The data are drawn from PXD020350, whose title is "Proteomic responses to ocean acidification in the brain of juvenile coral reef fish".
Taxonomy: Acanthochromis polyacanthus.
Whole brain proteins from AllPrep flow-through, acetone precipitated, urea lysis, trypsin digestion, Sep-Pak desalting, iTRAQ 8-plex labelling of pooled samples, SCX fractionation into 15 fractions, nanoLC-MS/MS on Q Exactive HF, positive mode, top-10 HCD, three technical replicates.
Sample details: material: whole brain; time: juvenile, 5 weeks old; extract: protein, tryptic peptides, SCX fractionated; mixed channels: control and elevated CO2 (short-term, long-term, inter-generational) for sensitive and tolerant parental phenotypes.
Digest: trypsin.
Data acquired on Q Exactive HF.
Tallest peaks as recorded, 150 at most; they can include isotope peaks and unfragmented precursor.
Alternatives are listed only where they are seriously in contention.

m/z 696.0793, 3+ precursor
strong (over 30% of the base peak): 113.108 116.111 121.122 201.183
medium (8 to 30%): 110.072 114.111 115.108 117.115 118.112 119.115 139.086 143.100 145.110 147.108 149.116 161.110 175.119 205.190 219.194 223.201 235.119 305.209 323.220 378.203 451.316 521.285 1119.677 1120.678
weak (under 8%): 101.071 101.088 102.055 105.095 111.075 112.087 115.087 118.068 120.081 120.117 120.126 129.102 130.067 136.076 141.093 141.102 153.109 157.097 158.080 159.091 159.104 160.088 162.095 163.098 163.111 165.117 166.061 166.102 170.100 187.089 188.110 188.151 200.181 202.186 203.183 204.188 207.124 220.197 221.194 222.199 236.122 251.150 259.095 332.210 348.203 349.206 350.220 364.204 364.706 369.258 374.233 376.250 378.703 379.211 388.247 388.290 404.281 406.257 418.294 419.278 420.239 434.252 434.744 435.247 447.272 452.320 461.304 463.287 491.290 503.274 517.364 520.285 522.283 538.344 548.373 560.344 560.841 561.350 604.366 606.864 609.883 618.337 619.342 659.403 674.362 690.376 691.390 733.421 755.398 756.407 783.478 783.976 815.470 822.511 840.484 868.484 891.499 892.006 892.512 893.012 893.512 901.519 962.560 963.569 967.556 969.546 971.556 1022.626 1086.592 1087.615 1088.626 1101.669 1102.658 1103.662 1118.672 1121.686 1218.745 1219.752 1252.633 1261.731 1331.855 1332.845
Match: (+304.21)-TDPHLVPSITNK(+304.21)R, almost certain
Precursor error: +0.2 ppm
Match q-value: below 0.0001
Measured neutral mass: 2085.216 Da
Residues the ladder does not order: S8-I9, T10-K12
Peak identities: y1 (175.12), y4 (822.51), y6 (1022.63), y7 (1119.68), y7++ (560.34), y8 (1218.75), y8++ (609.88), y11++ (783.48), b1 (406.26), b2 (521.29), b3 (618.34), b4 (755.40), b4++ (378.20), b5 (868.48), b5++ (434.74), b6 (967.56), y7-H2O (1101.67), y7-NH3 (1102.66), b2-H2O (503.27), a5 (840.48), internal PHL (348.20), internal HLV (350.22), internal PHLV (447.27), imm H (110.07), imm R-NH3 (112.09), reporter (113.11), reporter (114.11), reporter (115.11), reporter (116.11), reporter (117.12), reporter (118.11), reporter (119.12), reporter (120.12), reporter (121.12), imm H 13C (111.08), internal PHL 13C (349.21), b4++ 13C (378.70), b5++ 13C (435.25), b2 13C (522.28), y7++ 13C (560.84), b3 13C (619.34), b4 13C (756.41), y11++ 13C (783.98), y7-NH3 13C (1103.66), y7 13C (1120.68), y7 13C2 (1121.69), y8 13C (1219.75)